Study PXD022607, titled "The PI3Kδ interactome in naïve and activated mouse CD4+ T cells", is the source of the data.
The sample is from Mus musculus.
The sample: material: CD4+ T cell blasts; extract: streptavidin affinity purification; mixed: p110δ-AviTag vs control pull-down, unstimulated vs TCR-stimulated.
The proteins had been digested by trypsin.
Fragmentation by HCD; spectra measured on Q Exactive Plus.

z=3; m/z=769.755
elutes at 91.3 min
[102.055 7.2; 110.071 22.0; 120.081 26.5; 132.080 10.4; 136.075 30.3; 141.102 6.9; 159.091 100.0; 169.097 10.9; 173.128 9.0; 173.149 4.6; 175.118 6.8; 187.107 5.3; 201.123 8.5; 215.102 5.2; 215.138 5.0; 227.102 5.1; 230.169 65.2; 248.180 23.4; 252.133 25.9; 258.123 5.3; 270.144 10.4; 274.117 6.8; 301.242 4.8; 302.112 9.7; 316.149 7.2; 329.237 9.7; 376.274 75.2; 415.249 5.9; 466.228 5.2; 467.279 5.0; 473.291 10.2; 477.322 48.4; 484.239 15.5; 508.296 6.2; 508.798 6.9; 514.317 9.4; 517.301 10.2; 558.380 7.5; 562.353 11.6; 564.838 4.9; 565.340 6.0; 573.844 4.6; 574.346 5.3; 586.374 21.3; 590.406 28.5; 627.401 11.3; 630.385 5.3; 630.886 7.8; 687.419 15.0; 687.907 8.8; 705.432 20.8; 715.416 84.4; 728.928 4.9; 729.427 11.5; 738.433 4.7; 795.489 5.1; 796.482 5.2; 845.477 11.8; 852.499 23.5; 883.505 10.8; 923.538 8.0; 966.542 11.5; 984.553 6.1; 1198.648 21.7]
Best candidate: [TMT6plex]-VSGLEPATVDWAFDLTK[TMT6plex] [confident]
PTMs: a TMT 6/10/11-plex tag on the N-terminus and a TMT 6/10/11-plex tag on K17
Cleavages seen: 13 of 16
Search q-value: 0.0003
Precursor neutral mass: 2306.243 Da
Order not shown by the fragments: S2-G3, P6-A7, V9-D10
Identified fragments:
376.274	y1 +K[TMT6plex]
477.322	y2 +T
590.406	y3 +L
705.432	y4 +D
852.499	y5 +F
923.538	y6 +A
329.237	b1 +[TMT6plex]-V
473.291	b3 +SG
586.374	b4 +L
715.416	b5 +E
883.505	b7 +PA
984.553	b8 +T
1198.648	b10 +VD
687.419	y4-H2O
966.542	b8-H2O
301.242	a1
558.380	a4
141.102	internal-PA-CO
169.097	internal-PA
173.128	internal-TV-CO
187.107	internal-VD-CO
201.123	internal-TV
215.102	internal-VD
215.138	internal-LT
227.102	internal-EP
252.133	internal-PAT-H2O
258.123	internal-WA
270.144	internal-PAT
274.117	internal-DW-CO
302.112	internal-DW
316.149	internal-TVD
484.239	internal-PATVD
102.055	E immonium
120.081	F immonium
159.091	W immonium
230.169	whole tag